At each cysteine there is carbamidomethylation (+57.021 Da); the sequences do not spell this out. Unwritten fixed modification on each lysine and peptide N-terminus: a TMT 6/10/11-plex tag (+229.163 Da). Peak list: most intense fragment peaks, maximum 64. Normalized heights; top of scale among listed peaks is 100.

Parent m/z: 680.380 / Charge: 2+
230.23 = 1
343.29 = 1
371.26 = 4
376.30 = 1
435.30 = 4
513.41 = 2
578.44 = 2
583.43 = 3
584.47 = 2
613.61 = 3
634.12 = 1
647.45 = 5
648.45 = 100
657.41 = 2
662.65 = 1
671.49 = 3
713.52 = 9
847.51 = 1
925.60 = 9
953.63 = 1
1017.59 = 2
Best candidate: LGLAEPDM[Oxidation]LR
Confidence: 0.99
Runners-up: nothing close
Modified residues: oxidation on M8
Chemical formula: C56[13C]4H103N14[15N]O18S
Calculated mass: 1358.7431 Da
Matched intensity: 23%
Cleavages seen: 4 of 9
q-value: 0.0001
Precursor neutral mass: 1358.745 Da
Matched peaks:
- 435.30: y(3)
- 647.45: y(5)
- 1017.59: y(9)
- 343.29: b(1)
- 513.41: b(3)
- 713.52: b(5)
- 925.60: b(7)
- 671.49: precursor-H2O++

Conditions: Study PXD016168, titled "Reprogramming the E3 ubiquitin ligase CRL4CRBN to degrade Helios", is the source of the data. The sample material stems from Homo sapiens. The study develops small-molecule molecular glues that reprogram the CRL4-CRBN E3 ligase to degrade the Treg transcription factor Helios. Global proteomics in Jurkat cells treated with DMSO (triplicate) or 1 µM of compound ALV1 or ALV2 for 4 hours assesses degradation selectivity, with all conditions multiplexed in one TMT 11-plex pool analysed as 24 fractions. Conditions of this sample: run type: fraction series; strain: Jurkat; material: cells; health: T-cell acute lymphoblastic leukemia cell line; time: 4 hours; tmt channels: vehicle (DMSO) x3, ALV1 1 µM, ALV2 1 µM; fraction: 12. The sample was digested using trypsin. For these measurements the instrument was Orbitrap Fusion Lumos and fragmentation was done by CID. Fragment masses are of low resolution, good to about 0.5 m/z.